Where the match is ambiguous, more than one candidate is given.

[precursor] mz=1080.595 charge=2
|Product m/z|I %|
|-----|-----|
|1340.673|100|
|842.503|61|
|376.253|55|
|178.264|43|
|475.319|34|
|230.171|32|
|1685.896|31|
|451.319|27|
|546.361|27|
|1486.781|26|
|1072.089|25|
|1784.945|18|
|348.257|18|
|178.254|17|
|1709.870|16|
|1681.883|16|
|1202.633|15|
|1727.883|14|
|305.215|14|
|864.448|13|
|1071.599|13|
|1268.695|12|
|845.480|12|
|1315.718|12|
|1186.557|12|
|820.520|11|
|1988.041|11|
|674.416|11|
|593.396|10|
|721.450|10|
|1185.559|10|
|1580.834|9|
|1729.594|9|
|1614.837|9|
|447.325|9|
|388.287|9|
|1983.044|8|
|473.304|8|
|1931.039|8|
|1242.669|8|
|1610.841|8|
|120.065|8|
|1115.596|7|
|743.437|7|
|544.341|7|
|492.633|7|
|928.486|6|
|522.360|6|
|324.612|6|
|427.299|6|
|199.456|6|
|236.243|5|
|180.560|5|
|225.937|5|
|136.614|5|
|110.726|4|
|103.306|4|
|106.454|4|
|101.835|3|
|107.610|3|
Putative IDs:
- [TMTpro]-AVAQGNLSSADVQAAK[TMTpro] with a sodium ion in place of a proton (+21.982 Da) (unlocalised): 90%
Source protein: Cytochrome b-c1 complex subunit 2, mitochondrial (Uqcrc2, Q9DB77) | Residues: 360-375 | Organism: Mus musculus
Identified fragments: {"451.319": "y1", "522.360": "y2", "593.396": "y3", "721.450": "y4", "820.520": "y5", "1115.596": "y8", "1202.633": "y9", "1315.718": "y10", "1486.781": "y12", "1614.837": "y13", "1685.896": "y14", "1784.945": "y15", "376.253": "b1", "475.319": "b2", "546.361": "b3", "674.416": "b4", "845.480": "b6", "1340.673": "b11", "1709.870": "b15", "348.257": "a1", "447.325": "a2", "1681.883": "a15", "1071.599": "precursor-H2O++", "1072.089": "precursor-NH3++", "305.215": "whole tag"}

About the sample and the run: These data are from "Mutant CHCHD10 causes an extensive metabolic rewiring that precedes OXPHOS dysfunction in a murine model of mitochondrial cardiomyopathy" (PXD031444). The sample originates from Mus musculus. Conditions of this sample: material: heart. Digestion of the proteins employed trypsin. Spectra from Orbitrap Fusion Lumos, fragmentation method HCD.